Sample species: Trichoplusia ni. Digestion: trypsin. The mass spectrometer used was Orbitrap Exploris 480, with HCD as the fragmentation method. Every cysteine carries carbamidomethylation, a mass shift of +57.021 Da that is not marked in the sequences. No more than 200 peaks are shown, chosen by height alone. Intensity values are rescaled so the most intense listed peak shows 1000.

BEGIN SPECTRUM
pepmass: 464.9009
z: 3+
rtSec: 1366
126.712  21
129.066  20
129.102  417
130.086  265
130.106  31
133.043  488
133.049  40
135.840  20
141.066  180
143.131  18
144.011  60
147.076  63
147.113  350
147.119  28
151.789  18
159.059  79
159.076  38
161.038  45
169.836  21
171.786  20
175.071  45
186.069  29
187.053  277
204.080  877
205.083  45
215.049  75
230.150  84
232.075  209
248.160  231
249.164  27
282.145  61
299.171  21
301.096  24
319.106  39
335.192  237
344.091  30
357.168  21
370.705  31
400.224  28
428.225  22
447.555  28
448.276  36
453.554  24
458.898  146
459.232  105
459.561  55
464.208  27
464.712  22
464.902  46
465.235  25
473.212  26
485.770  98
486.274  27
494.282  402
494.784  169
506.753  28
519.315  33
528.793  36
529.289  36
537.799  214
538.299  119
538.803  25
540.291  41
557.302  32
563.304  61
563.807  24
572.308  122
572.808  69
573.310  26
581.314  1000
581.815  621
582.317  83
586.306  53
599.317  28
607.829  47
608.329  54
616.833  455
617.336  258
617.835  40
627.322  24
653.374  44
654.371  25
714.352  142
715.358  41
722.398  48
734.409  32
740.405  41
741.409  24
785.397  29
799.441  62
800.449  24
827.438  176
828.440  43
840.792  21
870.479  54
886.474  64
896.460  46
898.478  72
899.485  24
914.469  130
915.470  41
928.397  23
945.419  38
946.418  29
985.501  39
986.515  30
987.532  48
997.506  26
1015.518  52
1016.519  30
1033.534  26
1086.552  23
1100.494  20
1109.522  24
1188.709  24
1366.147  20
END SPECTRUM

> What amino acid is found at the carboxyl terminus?
It is lysine (K).

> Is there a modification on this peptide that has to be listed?
No, none to report.

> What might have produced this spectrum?
CASSPRTNALSTK
How sure: 0.99

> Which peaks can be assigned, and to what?
y11++: 581.31
a2: 204.08
y11++ 13C: 581.82
a1: 133.04
y12++: 616.83
y1-H2O: 129.10
y9++: 494.28
y1: 147.11
y1-NH3: 130.09
y12++ 13C: 617.34
y3: 335.19
y2: 248.16
y10++: 537.80
b2: 232.08
int AS-H2O: 141.07
y9++ 13C: 494.78
precursor-H2O+++: 458.90
y11-H2O++: 572.31
y10++ 13C: 538.30
precursor-H2O+++ 13C: 459.23
y9-NH3++: 485.77
y2-H2O: 230.15
y11++ 13C2: 582.32
y11-H2O++ 13C: 572.81
int SS-CO: 147.08
y12-H2O++ 13C: 608.33
y12-H2O++: 607.83
precursor+++: 464.90
a2 13C: 205.08
int SS: 175.07
int PRTNAL: 653.37
int PRTNA: 540.29
y12++ 13C2: 617.84
b3: 319.11
int AS: 159.08
b9: 945.42
y4: 448.28
y10-NH3++: 529.29
y10-H2O++: 528.79
y5: 519.32
y7: 734.41
y1-H2O 13C: 130.11
b9 13C: 946.42
y9-NH3++ 13C: 486.27
y2 13C: 249.16
y11-H2O++ 13C2: 573.31
b9++: 473.21
y10++ 13C2: 538.80
precursor+++ 13C: 465.24
b3-H2O: 301.10
b9-NH3: 928.40
int SSPR: 428.23
int NAL: 299.17

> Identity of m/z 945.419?
That peak, m/z 945.419, is b9: the first 9 residues (CASSPRTNA), charge 1+.